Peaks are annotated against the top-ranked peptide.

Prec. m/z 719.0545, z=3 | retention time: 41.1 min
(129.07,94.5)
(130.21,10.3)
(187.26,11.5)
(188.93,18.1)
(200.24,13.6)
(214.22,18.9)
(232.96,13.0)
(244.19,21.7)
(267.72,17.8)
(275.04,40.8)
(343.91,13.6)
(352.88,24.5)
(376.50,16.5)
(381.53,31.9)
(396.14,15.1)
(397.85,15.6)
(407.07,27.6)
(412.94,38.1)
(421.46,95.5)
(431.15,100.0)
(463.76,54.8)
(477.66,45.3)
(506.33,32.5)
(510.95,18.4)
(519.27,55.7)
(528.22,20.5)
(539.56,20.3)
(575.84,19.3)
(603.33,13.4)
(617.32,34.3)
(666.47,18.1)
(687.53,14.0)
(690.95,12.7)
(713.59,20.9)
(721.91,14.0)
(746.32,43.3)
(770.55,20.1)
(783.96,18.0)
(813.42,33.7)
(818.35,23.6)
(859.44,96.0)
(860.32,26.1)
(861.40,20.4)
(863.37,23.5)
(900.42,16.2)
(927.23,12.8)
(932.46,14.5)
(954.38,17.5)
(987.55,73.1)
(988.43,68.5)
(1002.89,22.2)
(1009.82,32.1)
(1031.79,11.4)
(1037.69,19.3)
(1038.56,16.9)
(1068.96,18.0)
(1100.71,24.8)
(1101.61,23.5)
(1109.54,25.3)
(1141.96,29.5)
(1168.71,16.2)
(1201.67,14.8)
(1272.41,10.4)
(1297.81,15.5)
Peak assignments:
mz,ion
617.32,y6
746.32,y7
859.44,y8
987.55,y9
1100.71,y10
1201.67,y11
721.91,y13^2
1009.82,y18^2
275.04,b2
421.46,b7^2
954.38,b8
477.66,b8^2
1168.71,b10
927.23,b16^2
519.27,b9-H2O^2
431.15,y4 or b3
863.37,y16^2 or b15^2
860.32,y8+i
Top hit: HHRPGQQITLKIEADQGAR
Conf.: 99%
Also possible: none
Modifications: none
Formula: C91H151N33O28
Precursor mass error: +0.5 ppm
Protein match: Complement C3 (C3, Q2UVX4)
Taxon: Bos taurus

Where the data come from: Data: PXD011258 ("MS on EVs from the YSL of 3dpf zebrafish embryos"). Biological source: Danio rerio. The proteins were cleaved with trypsin. Acquisition: HCD on LTQ Orbitrap. Fragment m/z values are accurate only to about 0.5.